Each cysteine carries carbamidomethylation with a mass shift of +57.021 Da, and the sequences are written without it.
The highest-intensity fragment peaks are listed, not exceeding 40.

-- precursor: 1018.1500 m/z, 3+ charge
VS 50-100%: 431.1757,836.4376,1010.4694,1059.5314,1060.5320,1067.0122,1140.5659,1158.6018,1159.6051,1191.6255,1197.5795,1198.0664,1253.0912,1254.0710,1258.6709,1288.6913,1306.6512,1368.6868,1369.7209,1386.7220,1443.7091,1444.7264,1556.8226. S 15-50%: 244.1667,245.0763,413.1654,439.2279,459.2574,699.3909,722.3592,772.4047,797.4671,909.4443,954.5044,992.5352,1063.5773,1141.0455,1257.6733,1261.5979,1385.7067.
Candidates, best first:
1. SVEDVQNFLSDCTIHDGAAGVHFIYTR via the M+1 peak, very likely
PTMs: only the fixed ones | Chemical formula: C133H199N37O44S | Monoisotopic mass: 3050.4192 Da | Cleavages seen: 16 of 26 | Taxon: Homo sapiens | Measured neutral mass: 3051.428 Da (M+1 peak) | Order not shown by the fragments: S1-D4, S10-D11, C12-T13, G17-A18, G20-V21, F23-I24, Y25-R27
Marked peaks:
mz,ion
245.0763,int(ED)
413.1654,b4-H2O
431.1757,b4
439.2279,y3
459.2574,y7-H2O(2+)
699.3909,y5
722.3592,y13(2+)
836.4376,y6
909.4443,y16(2+)
992.5352,y8
1010.4694,y18(2+)
1063.5773,y9
1067.0122,y19(2+)
1140.5659,y20(2+)
1191.6255,y11
1197.5795,y21(2+)
1253.0912,y22-NH3(2+)
1261.5979,y22(2+)
1306.6512,y12
1443.7091,y13
1556.8226,y14

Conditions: Biological source: Homo sapiens. The method of fragmentation was HCD.